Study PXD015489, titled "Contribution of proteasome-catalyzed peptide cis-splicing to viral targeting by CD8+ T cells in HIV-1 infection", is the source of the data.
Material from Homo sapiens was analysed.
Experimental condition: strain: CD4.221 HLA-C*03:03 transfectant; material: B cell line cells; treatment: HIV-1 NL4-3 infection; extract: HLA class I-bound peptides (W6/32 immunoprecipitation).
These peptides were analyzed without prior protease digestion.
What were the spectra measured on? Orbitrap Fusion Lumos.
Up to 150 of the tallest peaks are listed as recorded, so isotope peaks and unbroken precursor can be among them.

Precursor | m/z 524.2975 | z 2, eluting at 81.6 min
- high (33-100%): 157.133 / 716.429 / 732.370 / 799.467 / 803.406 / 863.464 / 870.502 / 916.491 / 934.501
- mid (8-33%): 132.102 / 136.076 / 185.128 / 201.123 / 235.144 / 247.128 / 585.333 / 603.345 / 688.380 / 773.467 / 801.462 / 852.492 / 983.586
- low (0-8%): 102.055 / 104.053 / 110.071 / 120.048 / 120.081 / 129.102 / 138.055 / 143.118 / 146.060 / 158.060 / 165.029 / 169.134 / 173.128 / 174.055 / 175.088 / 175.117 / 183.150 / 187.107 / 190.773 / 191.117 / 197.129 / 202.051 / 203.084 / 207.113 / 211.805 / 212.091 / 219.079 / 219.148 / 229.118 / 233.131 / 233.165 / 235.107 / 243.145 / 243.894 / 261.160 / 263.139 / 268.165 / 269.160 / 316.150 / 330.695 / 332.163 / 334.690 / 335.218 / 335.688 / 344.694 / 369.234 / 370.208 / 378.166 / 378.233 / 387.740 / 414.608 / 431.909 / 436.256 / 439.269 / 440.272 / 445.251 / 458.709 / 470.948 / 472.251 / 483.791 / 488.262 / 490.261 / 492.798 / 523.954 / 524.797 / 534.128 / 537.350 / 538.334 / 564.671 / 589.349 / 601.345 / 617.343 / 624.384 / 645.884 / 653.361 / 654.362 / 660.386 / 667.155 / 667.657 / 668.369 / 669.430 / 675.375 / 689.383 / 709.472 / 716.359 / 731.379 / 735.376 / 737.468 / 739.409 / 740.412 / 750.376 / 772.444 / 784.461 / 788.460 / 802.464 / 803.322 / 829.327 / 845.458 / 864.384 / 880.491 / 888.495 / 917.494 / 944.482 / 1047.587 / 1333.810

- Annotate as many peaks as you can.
  y1	132.102
y2	247.128
y5	603.345
y6	716.429
y7	863.464
y8	934.501
b2	185.128
b3	332.163
b4	445.251
b5	601.345
b6	688.380
b6^2+	344.694
b7	801.462
b8	916.491
y2-18	229.118
y5-18	585.333
y7-64	799.467
y7-18	845.458
y8-64	870.502
b3-64	268.165
b5-64	537.350
b6-64	624.384
b6-18^2+	335.688
b7-64	737.468
b8-64	852.492
a2	157.133
a6	660.386
a7	773.467
a8	888.495
precursor	1047.587
internal SL-28	173.128
internal SL	201.123
internal AM(+15.99)	219.079
internal SLD	316.150
internal RSLD	472.251
internal AM(+15.99)LR	488.262
imm. M	104.053
b6 13C	689.383
b7 13C	802.464
b8 13C	917.494

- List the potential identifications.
  LAM(+15.99)LRSLDL 99%

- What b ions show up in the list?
  b2, b3, b4, b5, b6, b7 and b8.

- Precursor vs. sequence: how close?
  The computed m/z is 524.2970; the error is therefore +1.0 ppm.

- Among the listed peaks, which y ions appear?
  y1, y2, y5, y6, y7 and y8.

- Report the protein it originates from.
  Integrator complex assembly factor BRAT1 (BRAT1, Q6PJG6), residues 773 to 781.